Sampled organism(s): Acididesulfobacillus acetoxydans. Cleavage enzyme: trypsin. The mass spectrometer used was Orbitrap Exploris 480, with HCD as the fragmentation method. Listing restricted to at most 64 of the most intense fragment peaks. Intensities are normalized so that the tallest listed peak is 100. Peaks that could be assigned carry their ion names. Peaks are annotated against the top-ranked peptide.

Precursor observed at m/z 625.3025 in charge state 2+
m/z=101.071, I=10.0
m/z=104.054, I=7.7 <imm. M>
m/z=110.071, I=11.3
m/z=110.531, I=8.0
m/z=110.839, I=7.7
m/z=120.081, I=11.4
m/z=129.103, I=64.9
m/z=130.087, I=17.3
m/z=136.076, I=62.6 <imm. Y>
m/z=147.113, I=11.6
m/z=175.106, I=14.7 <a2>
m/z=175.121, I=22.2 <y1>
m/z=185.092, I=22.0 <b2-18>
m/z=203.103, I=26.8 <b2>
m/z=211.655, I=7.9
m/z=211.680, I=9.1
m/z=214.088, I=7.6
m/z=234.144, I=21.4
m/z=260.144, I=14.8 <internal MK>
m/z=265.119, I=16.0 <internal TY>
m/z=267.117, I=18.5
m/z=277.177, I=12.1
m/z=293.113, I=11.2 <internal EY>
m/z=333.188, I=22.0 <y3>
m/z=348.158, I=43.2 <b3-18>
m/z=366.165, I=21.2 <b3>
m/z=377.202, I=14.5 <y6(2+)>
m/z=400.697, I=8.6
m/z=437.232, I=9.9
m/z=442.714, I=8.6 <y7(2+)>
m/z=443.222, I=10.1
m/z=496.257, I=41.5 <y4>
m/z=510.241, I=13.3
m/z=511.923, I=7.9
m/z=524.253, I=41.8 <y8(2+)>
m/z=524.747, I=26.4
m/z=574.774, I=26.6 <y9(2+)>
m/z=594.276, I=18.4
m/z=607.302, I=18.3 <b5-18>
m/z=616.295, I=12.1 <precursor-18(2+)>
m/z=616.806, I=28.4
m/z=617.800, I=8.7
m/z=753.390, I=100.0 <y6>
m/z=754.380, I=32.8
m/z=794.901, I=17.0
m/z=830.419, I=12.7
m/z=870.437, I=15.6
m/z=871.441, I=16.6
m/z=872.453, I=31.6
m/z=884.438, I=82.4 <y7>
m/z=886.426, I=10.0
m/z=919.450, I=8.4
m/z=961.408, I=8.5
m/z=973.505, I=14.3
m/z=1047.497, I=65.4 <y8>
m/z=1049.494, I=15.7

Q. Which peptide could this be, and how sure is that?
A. TTYMKEYGTR
Confidence: 0.99